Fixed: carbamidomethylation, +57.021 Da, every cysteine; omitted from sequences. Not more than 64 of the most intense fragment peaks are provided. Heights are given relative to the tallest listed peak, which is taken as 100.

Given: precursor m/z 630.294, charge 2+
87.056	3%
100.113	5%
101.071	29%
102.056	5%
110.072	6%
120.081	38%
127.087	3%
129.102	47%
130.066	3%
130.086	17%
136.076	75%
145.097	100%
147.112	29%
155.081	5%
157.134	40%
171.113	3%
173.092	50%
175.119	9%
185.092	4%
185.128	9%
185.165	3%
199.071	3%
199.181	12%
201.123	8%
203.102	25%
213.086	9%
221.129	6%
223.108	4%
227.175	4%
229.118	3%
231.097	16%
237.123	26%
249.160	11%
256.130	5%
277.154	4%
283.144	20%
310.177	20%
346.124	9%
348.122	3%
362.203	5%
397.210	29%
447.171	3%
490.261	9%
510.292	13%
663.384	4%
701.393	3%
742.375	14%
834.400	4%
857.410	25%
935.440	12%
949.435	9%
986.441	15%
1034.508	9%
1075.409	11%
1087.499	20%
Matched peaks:
147.112,y1
310.177,y2
397.210,y3
510.292,y4
742.375,y6
857.410,y7
986.441,y8
1087.499,y9
173.092,b2
129.102,y1-H2O
130.086,y1-NH3
155.081,b2-H2O
256.130,b3-H2O
145.097,a2
201.123,LS internal
203.102,TE-CO internal
213.086,TE-H2O internal
231.097,TE internal
346.124,TED internal
348.122,DTM internal
447.171,TEDT internal
102.056,imm E
136.076,imm Y
What it could be:
  TATEDTMLSYK 99%
Molecular formula: C53H86N12O21S | Monoisotopic mass: 1258.5751 Da | Explained intensity: 63% | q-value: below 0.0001 | Source protein: 14-3-3-like protein B (GF14B, Q96451) | Protein positions: 148-158 | Protein's organism: Glycine max | Precursor neutral mass: 1258.573 Da | Stretches of unproven order: T1-A2, T6-M7

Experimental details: Source species: Glycine max. Sample details: material: leaf; setting: growth chamber, vermiculite; time: 28 days after planting. Digestion was done with trypsin. Instrument | Q Exactive HF.